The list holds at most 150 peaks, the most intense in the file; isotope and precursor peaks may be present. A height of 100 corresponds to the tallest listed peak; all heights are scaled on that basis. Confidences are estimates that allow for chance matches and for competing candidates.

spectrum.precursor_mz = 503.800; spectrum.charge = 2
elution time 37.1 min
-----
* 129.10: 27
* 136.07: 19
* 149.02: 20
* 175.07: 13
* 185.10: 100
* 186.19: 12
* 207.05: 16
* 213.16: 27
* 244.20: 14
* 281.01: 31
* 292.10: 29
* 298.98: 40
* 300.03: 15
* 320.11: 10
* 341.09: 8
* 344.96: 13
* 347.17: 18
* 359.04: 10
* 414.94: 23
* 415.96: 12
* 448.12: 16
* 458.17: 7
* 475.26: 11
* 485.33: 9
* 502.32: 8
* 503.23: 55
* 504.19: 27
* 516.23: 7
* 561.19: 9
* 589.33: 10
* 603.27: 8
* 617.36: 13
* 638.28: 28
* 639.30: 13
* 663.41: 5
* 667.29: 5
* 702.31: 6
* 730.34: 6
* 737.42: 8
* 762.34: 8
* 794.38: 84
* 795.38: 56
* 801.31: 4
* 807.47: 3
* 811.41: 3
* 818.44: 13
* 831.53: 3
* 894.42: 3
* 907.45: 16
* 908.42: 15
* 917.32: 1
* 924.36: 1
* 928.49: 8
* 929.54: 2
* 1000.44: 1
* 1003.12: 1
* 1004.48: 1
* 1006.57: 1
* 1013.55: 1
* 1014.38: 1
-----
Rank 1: VLGVYQISK
How sure: 99%
Modified residues: none
Molecular formula: C47H79N11O13
Bonds covered: 6 of 8
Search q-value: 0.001
Precursor neutral mass: 1005.585 Da
Labelled peaks: 185.10 a2, 794.38 y7, 638.28 y5, 129.10 y1-18, 213.16 b2, 136.07 immonium Y, 347.17 y3, 907.45 y8, 639.30 y5+i, 475.26 y4, 320.11 y5^2, 737.42 y6, 458.17 y4-17

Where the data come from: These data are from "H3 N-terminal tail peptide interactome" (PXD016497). Sample species: Xenopus laevis. The sample: material: egg extract; extract: biotinylated H3.3 N-terminal tail peptide pull-down, streptavidin beads. The peptides result from digestion with trypsin. Measured on Orbitrap Fusion (HCD). Low-resolution MS/MS; allow 0.5 m/z on fragment masses.